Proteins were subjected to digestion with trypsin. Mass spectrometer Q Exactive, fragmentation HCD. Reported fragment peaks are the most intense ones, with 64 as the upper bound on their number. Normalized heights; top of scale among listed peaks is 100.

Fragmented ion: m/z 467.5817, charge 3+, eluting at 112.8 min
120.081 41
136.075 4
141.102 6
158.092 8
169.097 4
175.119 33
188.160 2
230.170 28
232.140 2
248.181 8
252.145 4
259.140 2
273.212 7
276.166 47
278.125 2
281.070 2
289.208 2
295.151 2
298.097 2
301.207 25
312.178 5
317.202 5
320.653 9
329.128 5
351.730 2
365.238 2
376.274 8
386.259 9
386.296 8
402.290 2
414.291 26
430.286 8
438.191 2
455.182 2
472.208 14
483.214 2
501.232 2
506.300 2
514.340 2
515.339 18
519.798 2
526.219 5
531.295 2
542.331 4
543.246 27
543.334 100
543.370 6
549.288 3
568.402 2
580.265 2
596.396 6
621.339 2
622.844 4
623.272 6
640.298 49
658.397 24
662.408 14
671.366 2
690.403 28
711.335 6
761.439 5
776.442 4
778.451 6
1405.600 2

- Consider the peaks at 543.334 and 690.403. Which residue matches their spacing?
  Spacing 147.069 -> phenylalanine (F), residue mass 147.068.

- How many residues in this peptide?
  It contains 10 residues.

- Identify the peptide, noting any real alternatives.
  (tmt)-ALEFAPAC(cam)HR (confidence 99%)

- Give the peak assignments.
  120.081: imm. F; 141.102: internal AP-CO; 158.092: y1-NH3; 169.097: internal AP; 175.119: y1; 230.170: tag ion; 273.212: a1; 295.151: y2-NH3; 298.097: internal C(cam)H; 301.207: b1; 312.178: y2; 320.653: y5^2; 329.128: internal PAC(cam); 386.296: a2; 414.291: b2; 455.182: y3-NH3; 472.208: y3; 515.339: a3; 526.219: y4-NH3; 543.246: y4; 543.334: b3; 623.272: y5-NH3; 640.298: y5; 662.408: a4; 690.403: b4; 711.335: y6; 761.439: b5